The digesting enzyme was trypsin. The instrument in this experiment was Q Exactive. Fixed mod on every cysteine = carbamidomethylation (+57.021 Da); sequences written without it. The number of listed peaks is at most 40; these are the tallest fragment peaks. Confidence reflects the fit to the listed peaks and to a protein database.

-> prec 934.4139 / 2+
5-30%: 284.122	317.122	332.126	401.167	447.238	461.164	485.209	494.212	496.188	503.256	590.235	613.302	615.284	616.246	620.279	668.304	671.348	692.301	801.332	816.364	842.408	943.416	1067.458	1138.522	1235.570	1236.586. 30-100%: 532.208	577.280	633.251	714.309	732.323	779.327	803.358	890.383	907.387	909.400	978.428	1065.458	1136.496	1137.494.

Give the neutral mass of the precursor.
Neutral mass: 1866.813 Da; formula: (m/z − 1.00728) × 2.

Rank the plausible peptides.
1) AEMEATVASAQSDMEAAR [firm, 99%]

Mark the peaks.
577.280: y5; 692.301: y6 +D; 779.327: y7 +S; 907.387: y8 +Q; 978.428: y9 +A; 1065.458: y10 +S; 1136.496: y11 +A; 1235.570: y12 +V; 332.126: b3 +AEM; 461.164: b4 +E; 532.208: b5 +A; 633.251: b6 +T; 732.323: b7 +V; 803.358: b8 +A; 890.383: b9 +S; 714.309: b7-H2O; 943.416: b10-H2O; 1137.494: y11 isotope

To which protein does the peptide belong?
Uncharacterized protein (CHLRE_18g749797v5, A0A2K3CNK3), residues 1292 to 1309.

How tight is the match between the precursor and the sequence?
Since the calculated m/z is 934.4117, the error works out to +2.4 ppm.

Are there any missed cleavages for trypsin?
Zero missed sites.

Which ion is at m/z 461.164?
That's b4 at m/z 461.164, in other words the first 4 residues (AEME), charge 1+.